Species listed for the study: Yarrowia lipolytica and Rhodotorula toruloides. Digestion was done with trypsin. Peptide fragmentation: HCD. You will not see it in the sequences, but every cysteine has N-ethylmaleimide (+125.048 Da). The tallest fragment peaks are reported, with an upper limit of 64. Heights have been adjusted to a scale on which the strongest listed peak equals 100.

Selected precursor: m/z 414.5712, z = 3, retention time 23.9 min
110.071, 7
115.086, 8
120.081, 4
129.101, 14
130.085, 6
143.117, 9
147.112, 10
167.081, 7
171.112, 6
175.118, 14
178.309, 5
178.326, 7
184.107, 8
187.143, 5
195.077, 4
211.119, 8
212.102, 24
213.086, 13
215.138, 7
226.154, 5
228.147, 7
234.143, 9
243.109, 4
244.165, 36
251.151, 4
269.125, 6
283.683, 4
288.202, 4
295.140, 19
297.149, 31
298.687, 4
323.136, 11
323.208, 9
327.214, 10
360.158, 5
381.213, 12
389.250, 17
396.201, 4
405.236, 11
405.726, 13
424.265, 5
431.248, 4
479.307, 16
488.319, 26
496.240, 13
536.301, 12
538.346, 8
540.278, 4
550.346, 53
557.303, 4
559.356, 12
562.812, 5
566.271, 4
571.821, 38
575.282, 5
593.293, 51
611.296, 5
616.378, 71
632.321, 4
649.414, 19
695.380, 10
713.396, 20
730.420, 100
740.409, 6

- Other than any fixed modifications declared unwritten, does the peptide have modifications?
  No modifications to list.

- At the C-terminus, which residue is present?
  The residue is lysine (K).

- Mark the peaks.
    147.112 y1
  234.143 y2
  381.213 y3
  496.240 y4
  593.293 y5
  297.149 y5++
  536.301 y9++
  571.821 y10++
  171.112 b2
  327.214 b3
  424.265 b4
  649.414 b6
  431.248 b8++
  129.101 y1-H2O
  130.085 y1-NH3
  575.282 y5-H2O
  562.812 y10-H2O++
  143.117 a2
  323.208 int PPK
  360.158 int PDF
  479.307 int RPPK
  120.081 immonium F

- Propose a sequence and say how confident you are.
  VARPPKPDFSK
Confidence: firm

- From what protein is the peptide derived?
  BY PROTMAP: gi|472587306|gb|EMS24805.1| DUF625 domain protein [Rhodosporidium toruloides NP11] gi|647401233|emb|CDR47330.1| RHTO0S14e02234g1_1 [Rhodosporidium toruloides] (FGENESH: predicted gene_2.593, A0A0K3C9I4, Rhodotorula toruloides), residues 1122 to 1132.

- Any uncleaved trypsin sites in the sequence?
  No missed cleavages.

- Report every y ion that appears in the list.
  y1, y2, y3, y4, y5, y9 and y10.